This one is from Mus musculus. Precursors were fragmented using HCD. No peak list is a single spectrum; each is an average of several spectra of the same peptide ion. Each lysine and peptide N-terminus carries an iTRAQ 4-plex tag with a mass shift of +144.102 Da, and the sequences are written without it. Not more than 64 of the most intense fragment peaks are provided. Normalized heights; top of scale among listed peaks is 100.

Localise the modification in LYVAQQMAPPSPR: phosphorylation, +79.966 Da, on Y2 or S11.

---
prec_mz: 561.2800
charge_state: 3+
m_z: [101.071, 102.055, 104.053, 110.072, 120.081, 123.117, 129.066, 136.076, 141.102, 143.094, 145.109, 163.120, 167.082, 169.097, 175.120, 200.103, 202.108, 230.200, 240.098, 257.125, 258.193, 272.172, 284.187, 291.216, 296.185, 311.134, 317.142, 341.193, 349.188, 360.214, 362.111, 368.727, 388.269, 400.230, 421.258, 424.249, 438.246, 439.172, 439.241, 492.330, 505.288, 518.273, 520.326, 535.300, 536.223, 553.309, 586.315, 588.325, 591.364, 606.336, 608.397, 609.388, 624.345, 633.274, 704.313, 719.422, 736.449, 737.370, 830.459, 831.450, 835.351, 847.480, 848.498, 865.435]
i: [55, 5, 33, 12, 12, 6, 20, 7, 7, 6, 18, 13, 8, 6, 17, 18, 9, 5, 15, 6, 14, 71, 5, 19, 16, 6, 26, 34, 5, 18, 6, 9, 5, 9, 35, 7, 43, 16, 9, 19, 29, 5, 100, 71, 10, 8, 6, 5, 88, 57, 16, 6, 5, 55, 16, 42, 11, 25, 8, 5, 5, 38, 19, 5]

The residue carrying it is S11: LYVAQQMAPPS[Phospho]PR. Ion(s) b3 at 520.326, b4 at 591.364 and y5 at 633.274: match for S11, no match for Y2.

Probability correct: 0.99
Fragment matches: y1 (175.120); y2 (272.172); y3 (439.172); y4 (536.223); y5 (633.274); y5++ (317.142); y6 (704.313); y7 (835.351); b1 (258.193); b2 (421.258); b3 (520.326); b4 (591.364); b5 (719.422); b6 (847.480); y3-H3PO4 (341.193); y4-H3PO4 (438.246); y5-H3PO4 (535.300); y6-H3PO4 (606.336); y7-H3PO4 (737.370); y8-H3PO4 (865.435); b6-NH3 (830.459); a1 (230.200); a3 (492.330); int(AP-CO) (141.102); int(AP) (169.097); int(AQ) (200.103); int(QQ) (257.125); int(PPS[Phospho]) (362.111); Imm-Q (101.071); Imm-M (104.053); Imm-Y (136.076); whole tag (145.109); b6-NH3 isotope (831.450); b6 isotope (848.498)